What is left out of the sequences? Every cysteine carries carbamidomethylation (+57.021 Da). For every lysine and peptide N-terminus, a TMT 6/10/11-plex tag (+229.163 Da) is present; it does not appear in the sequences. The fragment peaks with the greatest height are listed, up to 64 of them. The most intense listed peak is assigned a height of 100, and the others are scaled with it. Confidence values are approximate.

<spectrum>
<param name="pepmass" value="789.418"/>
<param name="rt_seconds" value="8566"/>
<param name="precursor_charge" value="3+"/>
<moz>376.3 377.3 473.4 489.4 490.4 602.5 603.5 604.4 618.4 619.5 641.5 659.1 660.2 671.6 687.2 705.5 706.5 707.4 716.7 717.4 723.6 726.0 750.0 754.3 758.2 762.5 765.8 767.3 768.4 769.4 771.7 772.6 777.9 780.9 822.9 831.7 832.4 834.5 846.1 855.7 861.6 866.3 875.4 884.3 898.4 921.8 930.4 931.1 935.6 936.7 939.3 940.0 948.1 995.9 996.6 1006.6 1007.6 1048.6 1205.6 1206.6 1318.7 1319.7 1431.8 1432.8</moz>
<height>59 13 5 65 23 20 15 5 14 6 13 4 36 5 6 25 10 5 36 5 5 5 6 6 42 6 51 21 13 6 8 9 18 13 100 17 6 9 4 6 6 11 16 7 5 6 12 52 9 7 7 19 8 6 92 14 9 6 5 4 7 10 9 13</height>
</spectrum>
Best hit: ITSAPDM(ox)EDILTESEIK
Chance of being right: 99%
Mods: oxidation on M7 | Explained intensity: 42% | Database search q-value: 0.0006 | From protein: Translin-associated protein X (TSNAX, Q99598) | Species: Homo sapiens | Stretches of unproven order: I1-A4, P5-D9
Assignments:
376.3: y1
377.3: y1 M+1
489.4: y2
490.4: y2 M+1
602.5: b4
618.4: y3
619.5: y3 M+1
660.2: b10^2
705.5: y4
706.5: y4 M+1
716.7: b11^2
758.2: b12-18^2
767.3: b12^2
831.7: b13^2
834.5: y5
930.4: b15-18^2
935.6: y6
1048.6: y7
1205.6: b9
1206.6: b9 M+1
1318.7: b10
1431.8: b11

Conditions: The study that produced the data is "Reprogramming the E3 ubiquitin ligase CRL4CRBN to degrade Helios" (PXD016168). Sampled organism(s): Homo sapiens. Experimental condition: run type: fraction series; strain: Jurkat; material: cells; health: T-cell acute lymphoblastic leukemia cell line; time: 4 hours; tmt channels: vehicle (DMSO) x3, ALV1 1 µM, ALV2 1 µM; fraction: 22. Digestion of the proteins employed trypsin. MS2 spectra: CID, acquired on Orbitrap Fusion Lumos. Expect fragment mass errors of up to 0.5 m/z.